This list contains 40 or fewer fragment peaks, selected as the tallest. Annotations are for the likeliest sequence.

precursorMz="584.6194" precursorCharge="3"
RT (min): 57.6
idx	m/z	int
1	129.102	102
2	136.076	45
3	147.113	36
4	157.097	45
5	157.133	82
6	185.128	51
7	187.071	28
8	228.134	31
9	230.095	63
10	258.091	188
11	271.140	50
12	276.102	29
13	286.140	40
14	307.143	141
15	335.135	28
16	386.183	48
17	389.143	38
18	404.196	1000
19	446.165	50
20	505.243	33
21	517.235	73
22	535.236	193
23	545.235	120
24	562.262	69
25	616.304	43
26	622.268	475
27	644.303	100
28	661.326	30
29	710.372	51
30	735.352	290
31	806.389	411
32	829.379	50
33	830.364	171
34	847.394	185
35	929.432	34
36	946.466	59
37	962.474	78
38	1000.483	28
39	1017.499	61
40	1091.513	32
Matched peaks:
| m/z | ion |
|---|---|
| 147.113 | y1 +K |
| 307.143 | y2 +C[+57.0215] |
| 404.196 | y3 +P |
| 535.236 | y4 +M |
| 622.268 | y5 +S |
| 735.352 | y6 +L |
| 806.389 | y7 +A |
| 962.474 | y9 +GV |
| 1091.513 | y10 +E |
| 157.097 | b2 +VG |
| 271.140 | b3 +N |
| 505.243 | b5 +YA |
| 562.262 | b6 +G |
| 661.326 | b7 +V |
| 847.394 | b9 +EG |
| 946.466 | b10 +V |
| 1017.499 | b11 +A |
| 386.183 | y3-H2O |
| 545.235 | b6-NH3 |
| 644.303 | b7-NH3 |
| 829.379 | b9-H2O |
| 830.364 | b9-NH3 |
| 929.432 | b10-NH3 |
| 129.102 | a2 |
| 157.133 | int. AL-CO |
| 185.128 | int. AL |
| 187.071 | int. EG |
| 228.134 | int. AGV |
| 230.095 | int. PC[+57.0215]-CO |
| 258.091 | int. PC[+57.0215] |
| 286.140 | int. GVE |
| 335.135 | int. GNY |
| 136.076 | imm(Y) |
ID: VGNYAGVEGVALSMPC[+57.0215]K (99%)
Modifications: carbamidomethylation on C16
Chemical formula: C75H122N20O24S2
Theoretical neutral mass: 1750.8382 Da
Error: -1.1 ppm
Share of listed intensity explained: 93%
Order not shown by the fragments: V1-G2, Y4-A5

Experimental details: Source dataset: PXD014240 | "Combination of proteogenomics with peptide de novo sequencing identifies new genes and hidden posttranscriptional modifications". The sample derives from Sordaria macrospora. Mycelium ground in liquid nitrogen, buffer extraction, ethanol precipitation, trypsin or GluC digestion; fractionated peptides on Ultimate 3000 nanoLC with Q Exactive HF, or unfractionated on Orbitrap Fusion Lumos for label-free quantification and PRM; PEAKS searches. Recorded for this sample: strain: R19027 (wild type); genotype: wild type; genome: PRJNA391581; material: mycelium; time: 7 days; medium: BMM liquid medium; method: trypsin digestion, pH 8. Enzymatic digestion was performed using trypsin.